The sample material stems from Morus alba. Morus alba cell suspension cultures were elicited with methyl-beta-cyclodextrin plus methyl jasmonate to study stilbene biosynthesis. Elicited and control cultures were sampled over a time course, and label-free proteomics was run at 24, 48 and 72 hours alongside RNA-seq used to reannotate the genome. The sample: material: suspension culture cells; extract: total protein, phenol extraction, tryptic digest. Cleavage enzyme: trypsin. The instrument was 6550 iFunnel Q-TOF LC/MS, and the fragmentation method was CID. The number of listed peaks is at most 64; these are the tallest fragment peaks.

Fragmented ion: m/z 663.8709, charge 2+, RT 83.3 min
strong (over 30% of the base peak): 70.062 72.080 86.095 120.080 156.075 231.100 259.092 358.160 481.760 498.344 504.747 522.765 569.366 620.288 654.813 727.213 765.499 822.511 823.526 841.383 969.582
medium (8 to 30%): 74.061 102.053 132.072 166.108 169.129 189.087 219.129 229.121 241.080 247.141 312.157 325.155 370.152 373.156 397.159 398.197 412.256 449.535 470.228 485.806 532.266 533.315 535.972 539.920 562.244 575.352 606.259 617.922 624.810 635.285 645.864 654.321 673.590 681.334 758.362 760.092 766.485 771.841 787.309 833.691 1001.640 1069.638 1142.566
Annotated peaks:
| m/z | ion |
|---|---|
| 498.344 | y4 |
| 765.499 | y7 +PVA |
| 822.511 | y8 +G |
| 969.582 | y9 +F |
| 259.092 | b2 +EE |
| 358.160 | b3 +V |
| 562.244 | b5 +FG |
| 758.362 | b7 +PV |
| 241.080 | b2-H2O |
| 231.100 | a2 |
| 70.062 | immonium P |
| 72.080 | immonium V |
| 86.095 | immonium L/I |
| 120.080 | immonium F |
Peptide matches: {"EEVFGPVAPLLR": "very likely, 90%"}
Modifications: none
Formula: C62H99N15O17
Precursor mass error: -5.3 ppm
From protein: Succinate-semialdehyde dehydrogenase, mitochondrial (L484_019240, W9QR14)
Protein positions: 338-349
Measured neutral mass: 1325.727 Da